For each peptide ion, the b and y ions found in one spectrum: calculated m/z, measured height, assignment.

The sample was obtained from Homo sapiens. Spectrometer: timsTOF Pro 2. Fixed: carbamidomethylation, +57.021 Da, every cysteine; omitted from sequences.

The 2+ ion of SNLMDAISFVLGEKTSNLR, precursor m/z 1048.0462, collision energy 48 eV
[489.278, 100] <y4>
[632.271, 61] <b6>
[745.355, 61] <b7>
[904.485, 59] <y8>
[1017.569, 29] <y9>
[1116.637, 76] <y10>
[1350.738, 41] <y12>
[1463.822, 55] <y13>

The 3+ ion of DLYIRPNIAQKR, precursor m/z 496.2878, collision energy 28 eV
[303.214, 16] <y2>
[392.182, 9] <b3>
[413.748, 38] <y7^2>
[431.272, 11] <y3>
[491.799, 8] <y8^2>
[502.310, 19] <y4>
[548.341, 45] <y9^2>
[615.394, 4] <y5>
[629.873, 100] <y10^2>
[661.367, 23] <b5>
[686.415, 20] <y11^2>
[729.437, 3] <y6>
[826.489, 31] <y7>
[872.462, 21] <b7>

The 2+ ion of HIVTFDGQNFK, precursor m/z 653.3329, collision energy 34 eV
[251.150, 47] <b2>
[294.181, 29] <y2>
[350.219, 16] <b3>
[408.224, 41] <y3>
[451.266, 25] <b4>
[536.283, 7] <y4>
[593.304, 40] <y5>
[598.335, 23] <b5>
[708.331, 26] <y6>
[713.362, 18] <b6>
[770.383, 49] <b7>
[855.400, 46] <y7>
[898.442, 24] <b8>
[956.447, 33] <y8>
[1012.485, 16] <b9>
[1055.516, 100] <y9>
[1159.553, 33] <b10>
[1168.600, 22] <y10>

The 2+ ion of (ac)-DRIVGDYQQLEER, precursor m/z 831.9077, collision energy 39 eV
[304.162, 90] <y2>
[433.204, 100] <y3>
[546.288, 67] <y4>
[802.405, 11] <y6>
[965.469, 27] <y7>
[1117.527, 15] <b9>
[1230.611, 6] <b10>
[1359.654, 6] <b11>
[1488.697, 28] <b12>

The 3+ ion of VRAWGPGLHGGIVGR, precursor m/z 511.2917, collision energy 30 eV
[232.140, 18] <y2>
[256.177, 10] <b2>
[331.209, 10] <y3>
[348.201, 20] <y7^2>
[404.743, 8] <y8^2>
[419.240, 9] <b8^2>
[433.254, 16] <y9^2>
[444.293, 8] <y4>
[481.780, 10] <y10^2>
[487.770, 21] <b9^2>
[501.314, 8] <y5>
[510.291, 11] <y11^2>
[513.293, 10] <b4>
[516.280, 13] <b10^2>
[544.791, 17] <b11^2>
[558.336, 100] <y6>
[570.315, 37] <b5>
[601.333, 8] <b12^2>
[667.367, 11] <b6>
[695.395, 43] <y7>
[724.389, 36] <b7>
[808.479, 9] <y8>
[837.473, 11] <b8>
[865.500, 22] <y9>
[1019.574, 9] <y11>

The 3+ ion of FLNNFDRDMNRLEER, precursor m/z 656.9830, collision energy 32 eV
[261.160, 87] <b2>
[304.162, 71] <y2>
[474.240, 100] <y7^2>
[546.288, 44] <y4>
[609.804, 52] <y9^2>
[740.852, 21] <y11^2>
[751.341, 90] <b6>
[833.394, 73] <b13^2>
[854.895, 96] <y13^2>
[897.915, 27] <b14^2>
[907.442, 21] <b7>
[1022.469, 42] <b8>